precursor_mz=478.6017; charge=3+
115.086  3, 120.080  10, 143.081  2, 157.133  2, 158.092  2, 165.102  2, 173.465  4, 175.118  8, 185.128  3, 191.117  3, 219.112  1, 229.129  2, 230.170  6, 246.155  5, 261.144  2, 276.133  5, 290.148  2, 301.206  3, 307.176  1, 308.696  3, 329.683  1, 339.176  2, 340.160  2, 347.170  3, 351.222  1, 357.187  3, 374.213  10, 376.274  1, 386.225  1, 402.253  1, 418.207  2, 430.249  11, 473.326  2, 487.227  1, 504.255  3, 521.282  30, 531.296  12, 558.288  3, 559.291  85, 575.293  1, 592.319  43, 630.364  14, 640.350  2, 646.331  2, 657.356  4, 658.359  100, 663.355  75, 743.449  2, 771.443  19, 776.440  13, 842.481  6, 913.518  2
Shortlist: {"(tmt)-AEEVIAAFQAR": "99%"}
Modifications: a TMT 6/10/11-plex tag on the N-terminus | Mass error: -3.1 ppm | Share of listed intensity explained: 94% | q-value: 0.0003 | Protein: FHA domain-containing protein (CTHT_0004180, G0RZU1) | Taxon: Chaetomium thermophilum | Precursor neutral mass: 1432.783 Da
Fragment assignments:
175.12,y(1)
246.16,y(2)
374.21,y(3)
521.28,y(4)
261.14,y(4)++
592.32,y(5)
663.36,y(6)
776.44,y(7)
301.21,b(1)
430.25,b(2)
559.29,b(3)
658.36,b(4)
771.44,b(5)
842.48,b(6)
913.52,b(7)
158.09,y(1)-NH3
229.13,y(2)-NH3
357.19,y(3)-NH3
504.26,y(4)-NH3
575.29,y(5)-NH3
646.33,y(6)-NH3
640.35,b(4)-H2O
402.25,a(2)
531.30,a(3)
630.36,a(4)
743.45,a(5)
115.09,internal-AA-CO
143.08,internal-AA
157.13,internal-IA-CO
185.13,internal-IA
191.12,internal-AF-CO
219.11,internal-AF
276.13,internal-FQ
290.15,internal-AAF
347.17,internal-AFQ
418.21,internal-AAFQ
120.08,immonium F
230.17,cleaved tag

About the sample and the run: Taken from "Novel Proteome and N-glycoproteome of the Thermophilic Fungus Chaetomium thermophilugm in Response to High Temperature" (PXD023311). The origin of the sample is Thermochaetoides thermophila. Mycelium ground in liquid nitrogen, phenol extraction, trypsin digestion, TMT-10plex labelling, high-pH reversed-phase fractionation; HILIC glycopeptide enrichment with PNGase F deglycosylation; nanoLC-MS/MS data-dependent acquisition on Orbitrap. Experimental condition: strain: CGMCC 3.17990; material: mycelium; medium: CCM medium; time: 3 days growth; temperature: 30, 50 and 55 °C mixed in one TMT set; fraction: 8. The peptides come from proteins digested with trypsin. MS/MS on Q Exactive Plus, fragmentation by HCD.